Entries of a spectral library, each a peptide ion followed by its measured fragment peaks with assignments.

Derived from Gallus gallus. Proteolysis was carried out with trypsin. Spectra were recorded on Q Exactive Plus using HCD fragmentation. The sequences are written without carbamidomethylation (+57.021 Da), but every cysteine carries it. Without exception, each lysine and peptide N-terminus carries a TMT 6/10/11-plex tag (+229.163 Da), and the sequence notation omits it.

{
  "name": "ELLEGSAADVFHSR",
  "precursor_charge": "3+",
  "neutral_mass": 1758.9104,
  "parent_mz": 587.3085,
  "ions": [[1115.581,25,"b9"],[1046.488,15],[989.483,9,"y9"],[929.510,23,"b7"],[911.494,8,"b7-H2O"],[902.440,18,"y8"],[858.475,43,"b6"],[840.463,43,"b6-H2O"],[831.411,52,"y7"],[830.474,10],[801.458,45],[800.958,38],[800.453,14],[771.444,65,"b5"],[765.925,10],[760.372,62,"y6"],[714.423,49,"b4"],[667.863,12],[657.408,17],[645.346,72,"y5"],[630.370,17],[603.342,9],[589.386,12],[585.381,100,"b3"],[573.834,44],[559.833,11],[557.383,10,"a3"],[546.279,72,"y4"],[529.352,8],[499.298,16],[490.319,32],[472.297,92,"b2"],[456.255,10],[444.299,15,"a2"],[442.255,8],[420.737,11],[416.270,9],[416.208,11,"y7^2"],[415.280,11],[399.210,40,"y3"],[382.183,12,"y3-NH3"],[380.690,11,"y6^2"],[376.275,16],[359.212,37,"b1"],[325.185,8],[293.193,11],[285.133,13,"internal FH"],[273.641,19,"y4^2"],[262.151,27,"y2"],[258.109,11,"internal AAD"],[256.092,10],[238.081,12],[230.170,71,"whole tag"],[229.128,14],[212.102,11],[200.108,13,"y3^2"],[187.070,9,"internal EG"],[175.119,43,"y1"],[158.092,10,"y1-NH3"],[120.081,31,"imm. F"],[115.087,8],[110.071,36,"imm. H"],[102.055,30,"imm. E"],[101.071,13]]
}
Assignment confidence: 0.99

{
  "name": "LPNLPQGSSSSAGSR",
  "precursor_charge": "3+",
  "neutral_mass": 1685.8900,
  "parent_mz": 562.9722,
  "ions": [[1020.467,23,"y11"],[968.498,5],[923.417,21,"y10"],[906.390,17,"y10-NH3"],[905.401,5,"y10-H2O"],[903.525,5],[795.358,72,"y9"],[778.340,4],[777.352,7,"y9-H2O"],[765.365,4],[738.333,13,"y8"],[733.378,6],[667.432,57,"b4"],[651.302,16,"y7"],[650.408,4,"b4-NH3"],[639.438,45,"a4"],[618.843,8],[578.336,4],[554.349,100,"b3"],[553.338,4],[547.338,4],[541.627,22],[541.293,5],[539.799,6],[530.832,39],[526.357,11,"a3"],[525.801,3],[521.821,5],[510.738,10,"y11^2"],[502.226,11,"y11-NH3^2"],[493.219,4],[482.256,10],[477.243,12,"y5"],[463.306,4],[453.206,8,"y10-H2O^2"],[433.295,5],[409.244,6],[390.208,8,"y4"],[376.275,16],[345.195,9],[343.253,64,"b1"],[319.171,4,"y3"],[315.259,15,"a1"],[311.709,5],[302.145,5,"y3-NH3"],[283.138,9,"internal PQG"],[262.150,4,"y2"],[248.180,15],[245.125,4,"y2-NH3"],[230.170,46,"whole tag"],[226.118,32,"internal PQ"],[220.655,5],[212.103,9,"internal PN"],[198.123,10,"internal PQ-CO"],[176.159,4],[175.119,19,"y1"],[159.091,4],[158.092,6,"y1-NH3"],[136.075,18],[120.081,15],[115.087,25],[112.087,5,"imm. R-NH3"],[110.071,32],[101.071,5,"imm. Q"]]
}
Assignment confidence: 0.99

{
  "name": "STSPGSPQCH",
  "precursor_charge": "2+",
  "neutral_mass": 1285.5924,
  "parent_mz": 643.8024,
  "ions": [[943.488,19],[920.673,16],[746.387,82,"b6"],[728.379,24,"b6-H2O"],[718.391,44,"a6"],[662.015,16],[659.350,20,"b5"],[651.815,15],[626.992,14],[590.811,100],[582.289,15],[577.165,20],[541.220,19,"y4"],[505.283,30,"b3"],[499.428,19],[418.249,19,"b2"],[386.149,20,"internal PQC"],[363.732,16],[316.106,52,"y2"],[298.095,26,"y2-H2O"],[230.170,39,"whole tag"],[226.119,30,"internal PQ"],[175.654,14],[156.077,97,"y1"],[145.164,13],[115.087,28],[110.072,68,"imm. H"],[105.684,13]]
}
Assignment confidence: 0.99

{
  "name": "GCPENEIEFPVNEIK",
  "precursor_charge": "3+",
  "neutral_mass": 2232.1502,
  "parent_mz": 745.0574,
  "ions": [[1306.585,8],[1305.602,19,"b9"],[1277.584,8],[1204.664,9,"y8"],[1158.526,57,"b8"],[1158.276,4],[1157.507,4],[1130.527,9,"a8"],[1075.622,9,"y7"],[1029.482,26,"b7"],[1001.471,7],[928.563,81,"y6"],[927.558,3],[916.401,100,"b6"],[915.390,4],[911.538,8,"y6-NH3"],[898.367,3],[888.404,15,"a6"],[842.474,8],[831.510,20,"y5"],[788.350,8],[787.357,28,"b5"],[759.362,4,"a5"],[743.409,6],[732.444,58,"y4"],[715.424,6],[673.315,35,"b4"],[645.317,4,"a4"],[618.401,22,"y3"],[600.388,4,"y3-H2O"],[515.242,4],[492.734,8],[489.358,53,"y2"],[464.785,19,"y6^2"],[458.704,58],[456.273,6,"y6-NH3^2"],[450.191,4],[447.221,48,"b2"],[440.212,14,"internal PVNE"],[419.225,5,"a2"],[412.215,4],[394.183,9],[376.275,64,"y1"],[375.270,4],[357.174,4,"internal NEI"],[341.144,6,"internal PEN"],[337.161,10],[311.170,16,"internal PVN"],[277.118,4,"internal EF"],[272.640,5],[245.129,5,"internal FP"],[244.092,26,"internal EN"],[243.133,8,"internal EI"],[230.169,24,"whole tag"],[226.082,7,"internal EN-H2O"],[216.098,6,"internal EN-CO"],[197.128,20,"internal PV"],[169.133,39,"internal PV-CO"],[120.081,56,"imm. F"],[103.175,5],[103.169,4],[103.054,4],[102.055,14,"imm. E"],[101.823,5]]
}
Assignment confidence: 0.99

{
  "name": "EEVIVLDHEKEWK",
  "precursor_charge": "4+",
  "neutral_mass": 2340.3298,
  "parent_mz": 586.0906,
  "ions": [[1386.736,7],[1385.726,6],[1274.665,6],[1159.618,7],[1027.587,27,"b7"],[1022.585,6],[1017.603,12],[1015.569,15],[1014.596,8],[927.553,6,"y11^2"],[912.569,8,"b6"],[878.512,7],[830.475,11],[821.473,23,"y9^2"],[814.479,14],[800.942,18],[800.454,41],[799.935,10],[799.473,43,"b5"],[771.937,53,"y8^2"],[762.935,9,"y8-H2O^2"],[729.734,9],[729.416,14],[728.747,12],[723.076,10],[716.414,14],[715.509,7],[715.395,70,"y7^2"],[714.899,8],[700.406,100,"b4"],[699.408,7],[691.400,16,"y3"],[686.885,12],[673.394,6,"y3-H2O"],[657.881,81,"y6^2"],[630.341,47],[594.345,8],[589.351,52,"y5^2"],[582.829,8,"b8^2"],[582.091,7],[580.839,8,"y5-NH3^2"],[580.345,11,"y5-H2O^2"],[579.820,7],[562.356,31,"y2"],[559.331,13,"a3"],[524.832,50,"y4^2"],[498.339,21],[488.253,57,"b2"],[487.314,7],[479.793,6],[438.922,28,"y6^3"],[415.763,6],[376.275,32,"y1"],[366.178,6,"internal LDH"],[343.254,9],[315.261,6],[267.108,7,"internal HE"],[255.146,11],[253.094,9,"internal DH"],[248.181,9],[230.169,50,"whole tag"],[175.118,18],[110.071,59,"imm. H"],[102.056,6,"imm. E"]]
}
Assignment confidence: 0.99

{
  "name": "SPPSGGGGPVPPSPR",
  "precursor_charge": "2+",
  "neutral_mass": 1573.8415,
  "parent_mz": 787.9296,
  "ions": [[1564.249,7],[1418.692,24],[1417.733,36],[1354.644,18],[1353.662,9],[1345.661,17],[1259.651,53,"y14 iso1"],[1258.653,42,"y14"],[1161.601,29,"y13"],[1064.547,12,"y12"],[1022.539,18,"b10"],[994.560,8],[947.504,23],[936.851,10],[826.411,9],[779.413,11,"precursor-NH3^2"],[775.386,12],[756.406,84],[755.908,71],[747.386,24],[736.415,7],[720.880,8],[706.348,19],[678.351,19],[629.830,60,"y14^2"],[581.302,15,"y13^2"],[573.350,11],[564.297,29],[553.311,42,"y5"],[536.287,26,"y5-NH3"],[522.008,7],[493.277,14],[396.225,8],[393.233,10],[384.240,7],[376.274,7],[365.239,8],[317.201,58,"b1"],[289.207,45,"a1"],[287.190,7],[272.172,12,"y2"],[265.278,7],[255.144,15,"y2-NH3"],[230.169,100,"whole tag"],[188.159,12],[176.159,12],[175.156,10],[175.118,8,"y1"],[156.106,6],[105.248,6],[102.442,7]]
}
Assignment confidence: 0.99